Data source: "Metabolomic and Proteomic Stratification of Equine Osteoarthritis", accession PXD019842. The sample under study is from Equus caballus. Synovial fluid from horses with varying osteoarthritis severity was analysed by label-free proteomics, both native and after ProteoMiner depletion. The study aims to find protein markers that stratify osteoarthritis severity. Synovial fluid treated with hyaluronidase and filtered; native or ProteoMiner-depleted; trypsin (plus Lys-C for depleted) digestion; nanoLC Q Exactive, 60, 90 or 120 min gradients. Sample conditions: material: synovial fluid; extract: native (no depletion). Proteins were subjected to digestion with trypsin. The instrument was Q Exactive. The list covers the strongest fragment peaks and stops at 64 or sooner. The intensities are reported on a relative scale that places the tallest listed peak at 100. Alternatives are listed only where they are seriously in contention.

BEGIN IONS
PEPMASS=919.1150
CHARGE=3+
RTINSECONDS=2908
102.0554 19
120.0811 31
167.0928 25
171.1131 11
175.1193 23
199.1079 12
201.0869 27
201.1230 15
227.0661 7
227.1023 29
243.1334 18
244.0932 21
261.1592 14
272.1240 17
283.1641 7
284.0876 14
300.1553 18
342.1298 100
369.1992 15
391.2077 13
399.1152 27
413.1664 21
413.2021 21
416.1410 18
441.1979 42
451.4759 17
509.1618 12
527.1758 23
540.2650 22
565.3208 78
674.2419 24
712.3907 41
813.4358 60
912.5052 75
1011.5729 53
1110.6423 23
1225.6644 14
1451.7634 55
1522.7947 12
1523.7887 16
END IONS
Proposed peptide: EGDDQFLEVAEAPEDVVVTFPVH[Carbamidomethyl]R - 40%
Observed mass: 2754.323 Da
Annotation:
102.0554 → a1
120.0811 → imm(F)
171.1131 → VA internal
175.1193 → y1
199.1079 → PE-CO internal
201.0869 → AE internal
201.1230 → VT internal
227.1023 → PE internal
243.1334 → LE internal
244.0932 → DQ internal
261.1592 → FL internal
272.1240 → AEA internal
283.1641 → y4(2+)
284.0876 → b3-H2O
300.1553 → EVA internal
342.1298 → PED internal
369.1992 → y2
391.2077 → PVH[Carbamidomethyl] internal
399.1152 → b4-H2O
413.1664 → APED internal
416.1410 → GDDQ internal
441.1979 → PEDV internal
527.1758 → b5-H2O
540.2650 → PEDVV internal
565.3208 → y4
674.2419 → b6-H2O
712.3907 → y5
813.4358 → y6
912.5052 → y7
1011.5729 → y8
1110.6423 → y9
1225.6644 → y10
1451.7634 → y12
1522.7947 → y13
1523.7887 → y13 isotope